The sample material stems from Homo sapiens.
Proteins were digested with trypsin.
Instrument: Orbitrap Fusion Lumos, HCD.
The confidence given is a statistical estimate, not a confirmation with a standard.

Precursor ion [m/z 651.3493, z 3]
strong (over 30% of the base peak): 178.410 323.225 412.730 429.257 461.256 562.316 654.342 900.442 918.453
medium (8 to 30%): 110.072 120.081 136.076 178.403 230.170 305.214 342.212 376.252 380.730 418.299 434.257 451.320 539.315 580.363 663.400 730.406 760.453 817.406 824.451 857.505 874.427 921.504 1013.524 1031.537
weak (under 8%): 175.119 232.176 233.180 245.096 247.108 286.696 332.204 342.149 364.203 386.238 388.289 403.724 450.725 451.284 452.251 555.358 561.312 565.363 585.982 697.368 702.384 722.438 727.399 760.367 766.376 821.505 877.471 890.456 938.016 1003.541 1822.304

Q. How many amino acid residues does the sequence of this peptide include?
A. It contains 11 residues.

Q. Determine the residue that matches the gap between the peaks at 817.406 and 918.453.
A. Between the peaks lies a gap of 101.047, matching threonine (T), for which the residue mass is 101.048.

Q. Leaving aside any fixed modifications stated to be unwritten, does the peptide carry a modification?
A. Yes, it bears a TMTpro tag on the N-terminus, oxidation on M9 and a TMTpro tag on K11.

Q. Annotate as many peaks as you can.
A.
136.076 imm(Y)
245.096 internal PM[+15.9949]
305.214 intact tag
332.204 y3-CH4SO++
342.149 internal PPM[+15.9949]
364.203 y3++
376.252 b1
380.730 y4-CH4SO++
403.724 y4-H2O++
412.730 y4++
429.257 y5-CH4SO++
451.320 y1
452.251 y5-H2O++
461.256 y5++
539.315 b2
580.363 y2
654.342 b3
663.400 y3-CH4SO
727.399 y3
760.453 y4-CH4SO
817.406 b4
824.451 y4
857.505 y5-CH4SO
890.456 a5
900.442 b5-H2O
918.453 b5
921.504 y5
1003.541 a6
1013.524 b6-H2O
1031.537 b6

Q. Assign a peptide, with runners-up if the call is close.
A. [+304.2071]-AYDYTIPPM[+15.9949]EK[+304.2071]
P(correct): 99%

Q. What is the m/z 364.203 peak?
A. It is y3++ at m/z 364.203: the last 3 residues (MEK), charge 2+.

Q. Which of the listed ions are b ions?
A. b1, b2, b3, b4, b5 and b6.

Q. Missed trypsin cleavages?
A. No.

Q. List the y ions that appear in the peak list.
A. y1, y2, y3, y4 and y5.